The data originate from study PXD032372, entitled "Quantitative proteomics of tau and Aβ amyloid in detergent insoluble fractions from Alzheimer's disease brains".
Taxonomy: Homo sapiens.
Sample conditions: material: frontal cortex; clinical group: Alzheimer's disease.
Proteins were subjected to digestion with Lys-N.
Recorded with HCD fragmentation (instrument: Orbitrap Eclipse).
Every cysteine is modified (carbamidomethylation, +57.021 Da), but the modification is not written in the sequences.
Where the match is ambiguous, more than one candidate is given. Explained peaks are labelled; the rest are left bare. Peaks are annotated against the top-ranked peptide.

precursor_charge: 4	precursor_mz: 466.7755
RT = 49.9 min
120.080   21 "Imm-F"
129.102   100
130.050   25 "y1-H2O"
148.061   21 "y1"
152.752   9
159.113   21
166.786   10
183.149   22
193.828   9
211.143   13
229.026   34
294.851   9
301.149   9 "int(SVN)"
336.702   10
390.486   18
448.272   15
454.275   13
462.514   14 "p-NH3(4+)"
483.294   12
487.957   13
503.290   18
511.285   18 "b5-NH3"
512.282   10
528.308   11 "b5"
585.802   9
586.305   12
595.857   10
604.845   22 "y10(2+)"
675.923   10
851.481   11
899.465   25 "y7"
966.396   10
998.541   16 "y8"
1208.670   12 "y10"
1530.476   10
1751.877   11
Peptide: KSVNVKPLVTHRFPLE
P(correct): 0.90
Modifications: none
Formula: C86H142N24O22
Calculated mass: 1863.0731 Da
Intensity explained: 32%
Backbone bonds with an ion: 5 of 15
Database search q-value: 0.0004
Species: Homo sapiens
Order taken from the database: K1-V5, P7-L8, T10-L15